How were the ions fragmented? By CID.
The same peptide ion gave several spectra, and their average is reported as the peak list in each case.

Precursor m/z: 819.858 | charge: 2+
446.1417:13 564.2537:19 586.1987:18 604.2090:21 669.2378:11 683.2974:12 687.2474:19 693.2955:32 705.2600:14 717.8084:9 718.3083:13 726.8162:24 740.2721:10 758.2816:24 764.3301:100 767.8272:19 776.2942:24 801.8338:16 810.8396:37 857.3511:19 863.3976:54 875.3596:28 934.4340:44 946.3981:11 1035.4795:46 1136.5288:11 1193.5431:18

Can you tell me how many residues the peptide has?
It has 17 residues.

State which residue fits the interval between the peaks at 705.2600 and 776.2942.
For a gap of 71.0342, the match is alanine (A), with residue mass 71.0371.

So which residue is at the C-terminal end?
K, lysine.

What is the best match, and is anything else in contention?
DASGDGTTAVAENESSK
Estimated confidence: 0.99

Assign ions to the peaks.
b_5 = 446.1417; y_5 = 564.2537; b_7-H2O = 586.1987; b_7 = 604.2090; y_14^2 = 683.2974; b_8-H2O = 687.2474; y_6 = 693.2955; b_8 = 705.2600; y_15-H2O^2 = 717.8084; y_15-NH3^2 = 718.3083; y_15^2 = 726.8162; b_9-H2O = 758.2816; y_7 = 764.3301; b_9 = 776.2942; p-H2O^2 = 810.8396; b_10-H2O = 857.3511; y_8 = 863.3976; b_10 = 875.3596; y_9 = 934.4340; b_11 = 946.3981; y_10 = 1035.4795; y_11 = 1136.5288; y_12 = 1193.5431

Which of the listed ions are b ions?
b5, b7, b8, b9, b10 and b11.

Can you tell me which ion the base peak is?
Ion y_7 is the peak at m/z 764.3301: the last 7 residues (AENESSK), charge 1+.

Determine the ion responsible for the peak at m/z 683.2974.
The annotation at m/z 683.2974 is y_14^2, which stands for the last 14 residues (GDGTTAVAENESSK), charge 2+.